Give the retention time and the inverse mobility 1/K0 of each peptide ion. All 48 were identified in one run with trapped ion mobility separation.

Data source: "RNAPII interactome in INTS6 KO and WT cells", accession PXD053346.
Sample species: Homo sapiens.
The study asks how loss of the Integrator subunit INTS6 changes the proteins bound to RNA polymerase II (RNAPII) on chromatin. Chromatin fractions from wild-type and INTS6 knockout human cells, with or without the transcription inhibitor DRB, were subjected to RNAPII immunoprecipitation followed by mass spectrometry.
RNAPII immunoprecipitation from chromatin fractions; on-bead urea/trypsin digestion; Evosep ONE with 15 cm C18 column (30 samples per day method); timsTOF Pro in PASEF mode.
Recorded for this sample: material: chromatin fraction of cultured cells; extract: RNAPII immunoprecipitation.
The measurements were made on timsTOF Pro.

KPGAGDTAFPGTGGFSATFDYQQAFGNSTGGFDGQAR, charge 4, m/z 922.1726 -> 1/K0 1.063, RT 34.5 min
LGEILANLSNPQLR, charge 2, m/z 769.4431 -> 1/K0 1.021, RT 32.6 min
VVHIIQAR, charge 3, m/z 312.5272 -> 1/K0 0.683, RT 12.0 min
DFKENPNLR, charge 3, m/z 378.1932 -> 1/K0 0.725, RT 12.2 min
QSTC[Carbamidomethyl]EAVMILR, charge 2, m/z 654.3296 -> 1/K0 0.925, RT 25.0 min
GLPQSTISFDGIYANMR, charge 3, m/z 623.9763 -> 1/K0 0.873, RT 34.9 min
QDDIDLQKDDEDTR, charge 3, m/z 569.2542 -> 1/K0 0.831, RT 12.6 min
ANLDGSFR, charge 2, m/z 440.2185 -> 1/K0 0.761, RT 18.2 min
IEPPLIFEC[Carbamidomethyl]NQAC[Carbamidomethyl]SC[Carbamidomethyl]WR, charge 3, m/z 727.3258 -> 1/K0 0.842, RT 35.3 min
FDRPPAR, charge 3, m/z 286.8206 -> 1/K0 0.661, RT 7.2 min
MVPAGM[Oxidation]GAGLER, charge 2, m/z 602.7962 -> 1/K0 0.878, RT 14.2 min
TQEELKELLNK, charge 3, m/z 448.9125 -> 1/K0 0.727, RT 21.2 min
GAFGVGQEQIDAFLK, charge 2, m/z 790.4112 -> 1/K0 1.031, RT 36.2 min
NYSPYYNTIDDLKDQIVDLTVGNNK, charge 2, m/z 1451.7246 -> 1/K0 1.379, RT 42.5 min
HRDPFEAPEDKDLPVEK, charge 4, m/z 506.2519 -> 1/K0 0.839, RT 16.7 min
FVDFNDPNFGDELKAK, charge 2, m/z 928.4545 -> 1/K0 1.119, RT 28.9 min
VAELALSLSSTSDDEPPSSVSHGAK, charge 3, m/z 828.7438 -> 1/K0 0.965, RT 24.8 min
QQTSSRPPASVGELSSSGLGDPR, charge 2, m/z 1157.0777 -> 1/K0 1.188, RT 19.4 min
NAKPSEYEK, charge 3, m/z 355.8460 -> 1/K0 0.677, RT 8.7 min
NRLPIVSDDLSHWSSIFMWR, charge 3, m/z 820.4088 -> 1/K0 0.906, RT 42.4 min
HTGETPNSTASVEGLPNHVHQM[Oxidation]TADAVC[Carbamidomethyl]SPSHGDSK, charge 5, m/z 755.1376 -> 1/K0 0.973, RT 14.8 min
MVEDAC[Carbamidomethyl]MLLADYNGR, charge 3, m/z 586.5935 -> 1/K0 0.882, RT 31.6 min
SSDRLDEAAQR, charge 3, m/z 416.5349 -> 1/K0 0.717, RT 7.8 min
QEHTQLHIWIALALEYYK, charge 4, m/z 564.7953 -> 1/K0 0.823, RT 41.8 min
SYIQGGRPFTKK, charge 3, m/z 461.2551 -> 1/K0 0.712, RT 10.7 min
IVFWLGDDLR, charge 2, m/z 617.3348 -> 1/K0 0.931, RT 39.7 min
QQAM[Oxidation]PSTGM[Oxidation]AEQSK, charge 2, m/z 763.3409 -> 1/K0 0.968, RT 5.9 min
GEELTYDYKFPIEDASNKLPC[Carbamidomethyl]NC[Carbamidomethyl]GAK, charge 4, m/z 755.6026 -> 1/K0 0.885, RT 27.2 min
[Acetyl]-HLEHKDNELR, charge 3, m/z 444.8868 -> 1/K0 0.738, RT 8.6 min
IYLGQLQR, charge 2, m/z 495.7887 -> 1/K0 0.824, RT 21.6 min
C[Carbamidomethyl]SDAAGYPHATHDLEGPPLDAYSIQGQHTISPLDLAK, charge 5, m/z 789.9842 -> 1/K0 1.048, RT 30.4 min
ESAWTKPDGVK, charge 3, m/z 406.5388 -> 1/K0 0.725, RT 12.1 min
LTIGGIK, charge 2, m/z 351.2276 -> 1/K0 0.705, RT 17.8 min
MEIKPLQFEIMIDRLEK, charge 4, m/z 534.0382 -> 1/K0 0.829, RT 38.3 min
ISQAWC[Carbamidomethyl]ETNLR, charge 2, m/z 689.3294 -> 1/K0 0.931, RT 20.4 min
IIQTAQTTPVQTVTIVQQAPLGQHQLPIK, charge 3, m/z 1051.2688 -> 1/K0 1.199, RT 31.5 min
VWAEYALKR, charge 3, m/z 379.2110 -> 1/K0 0.721, RT 19.0 min
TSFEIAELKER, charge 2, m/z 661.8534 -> 1/K0 0.992, RT 21.9 min
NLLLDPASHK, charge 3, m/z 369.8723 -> 1/K0 0.687, RT 18.4 min
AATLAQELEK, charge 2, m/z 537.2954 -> 1/K0 0.848, RT 19.9 min
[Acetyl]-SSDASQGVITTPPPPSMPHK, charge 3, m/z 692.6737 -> 1/K0 0.898, RT 22.7 min
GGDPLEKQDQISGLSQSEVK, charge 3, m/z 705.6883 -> 1/K0 0.863, RT 19.6 min
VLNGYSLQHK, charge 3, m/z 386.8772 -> 1/K0 0.721, RT 13.5 min
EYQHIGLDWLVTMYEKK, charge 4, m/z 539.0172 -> 1/K0 0.827, RT 38.1 min
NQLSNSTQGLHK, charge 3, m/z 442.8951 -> 1/K0 0.728, RT 9.2 min
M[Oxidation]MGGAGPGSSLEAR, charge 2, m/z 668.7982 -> 1/K0 0.913, RT 14.0 min
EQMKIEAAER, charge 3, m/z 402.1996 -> 1/K0 0.746, RT 10.8 min
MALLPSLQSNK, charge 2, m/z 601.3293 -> 1/K0 0.901, RT 28.4 min